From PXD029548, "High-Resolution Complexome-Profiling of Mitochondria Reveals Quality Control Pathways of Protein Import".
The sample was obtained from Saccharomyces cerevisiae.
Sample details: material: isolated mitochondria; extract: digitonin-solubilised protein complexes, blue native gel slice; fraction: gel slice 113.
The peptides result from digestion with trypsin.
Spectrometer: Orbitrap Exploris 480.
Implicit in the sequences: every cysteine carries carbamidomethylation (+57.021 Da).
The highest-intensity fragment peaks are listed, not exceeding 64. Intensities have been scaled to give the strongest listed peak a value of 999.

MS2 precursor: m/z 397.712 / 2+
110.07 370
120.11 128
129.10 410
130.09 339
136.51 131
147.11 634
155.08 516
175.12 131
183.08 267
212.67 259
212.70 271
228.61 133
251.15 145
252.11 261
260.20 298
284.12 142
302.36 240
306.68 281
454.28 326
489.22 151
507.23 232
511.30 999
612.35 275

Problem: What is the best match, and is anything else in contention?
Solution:
* [Gln->pyro-Glu]-QATGGHLK - 99%

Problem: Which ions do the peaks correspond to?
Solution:
| m/z | ion |
|---|---|
| 147.11 | y1 |
| 260.20 | y2 |
| 454.28 | y4 |
| 511.30 | y5 |
| 612.35 | y6 |
| 306.68 | y6 2+ |
| 183.08 | b2 |
| 284.12 | b3 |
| 129.10 | y1-H2O |
| 130.09 | y1-NH3 |
| 155.08 | a2 |
| 251.15 | int. HL |
| 252.11 | int. GGH |
| 110.07 | imm H |

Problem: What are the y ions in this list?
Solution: y1, y2, y4, y5 and y6.

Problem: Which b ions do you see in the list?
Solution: b2 and b3.

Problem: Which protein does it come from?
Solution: Long-chain-fatty-acid--CoA ligase 3 (FAA3, P39002), residues 417 to 424.

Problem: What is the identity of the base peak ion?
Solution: m/z 511.30: y5, the last 5 residues (GGHLK), charge 1+.